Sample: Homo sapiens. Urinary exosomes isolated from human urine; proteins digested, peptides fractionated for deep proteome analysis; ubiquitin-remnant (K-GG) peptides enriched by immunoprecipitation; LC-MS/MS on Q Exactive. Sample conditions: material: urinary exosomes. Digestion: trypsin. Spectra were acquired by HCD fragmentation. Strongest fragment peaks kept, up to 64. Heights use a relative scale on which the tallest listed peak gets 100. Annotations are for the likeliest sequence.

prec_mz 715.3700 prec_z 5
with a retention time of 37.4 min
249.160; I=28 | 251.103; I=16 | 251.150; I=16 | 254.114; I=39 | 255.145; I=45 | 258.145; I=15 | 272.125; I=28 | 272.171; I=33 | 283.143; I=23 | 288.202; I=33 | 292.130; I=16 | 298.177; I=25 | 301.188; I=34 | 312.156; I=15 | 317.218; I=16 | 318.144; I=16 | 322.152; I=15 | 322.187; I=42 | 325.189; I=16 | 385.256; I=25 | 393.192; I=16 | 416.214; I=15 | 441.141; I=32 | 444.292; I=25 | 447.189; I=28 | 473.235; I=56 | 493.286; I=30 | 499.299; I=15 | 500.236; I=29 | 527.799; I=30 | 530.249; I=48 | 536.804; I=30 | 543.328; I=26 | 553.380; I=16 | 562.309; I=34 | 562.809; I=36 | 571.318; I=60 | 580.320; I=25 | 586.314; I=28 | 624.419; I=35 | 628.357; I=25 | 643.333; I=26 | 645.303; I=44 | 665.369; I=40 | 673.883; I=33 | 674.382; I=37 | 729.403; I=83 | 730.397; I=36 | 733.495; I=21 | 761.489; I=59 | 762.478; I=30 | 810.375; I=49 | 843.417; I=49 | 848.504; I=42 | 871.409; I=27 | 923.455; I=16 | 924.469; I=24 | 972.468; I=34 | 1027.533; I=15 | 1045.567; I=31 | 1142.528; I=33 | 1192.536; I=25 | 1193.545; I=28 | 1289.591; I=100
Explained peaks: 393.192 (y3 +MSR); 530.249 (y4 +H); 643.333 (y5 +L); 843.417 (y7 +EA); 972.468 (y8 +E); 1192.536 (y10 +GY); 1289.591 (y11 +P); 645.303 (y11^2+); 553.380 (b5); 624.419 (b6 +A); 761.489 (b7 +H); 848.504 (b8 +S); 493.286 (b9^2+ +H); 536.804 (b10^2+ +S); 580.320 (b11^2+ +S); 665.369 (b13^2+ +LG); 729.403 (b14^2+ +Q); 1142.528 (y21-NH3^2+); 527.799 (b10-H2O^2+); 571.318 (b11-H2O^2+); 628.357 (b12-NH3^2+); 251.150 (LH internal); 254.114 (PSS-H2O internal); 258.145 (SLG internal); 272.125 (PSS internal); 298.177 (LPS internal); 318.144 (PGY internal); 322.187 (ALH internal); 447.189 (PGYE internal); 500.236 (PSSLD internal); 1193.545 (y10 13C)
Peptide: RILAVAHSHSSLGQLPSSLDTLPGYEEALHMSR
Certainty: 99%
Calculated monoisotopic mass: 3571.8205 Da; Precursor error: -1.9 ppm; Matched intensity: 55%; Backbone bonds with an ion: 16 of 32; From protein: Transmembrane protein 52B (TMEM52B, Q4KMG9); Position in protein: 114-146; Protein's organism: Homo sapiens; Residues whose order the peaks leave open: R1-V5, L12-G13, L15-L22, G24-Y25, E27-A28, M31-R33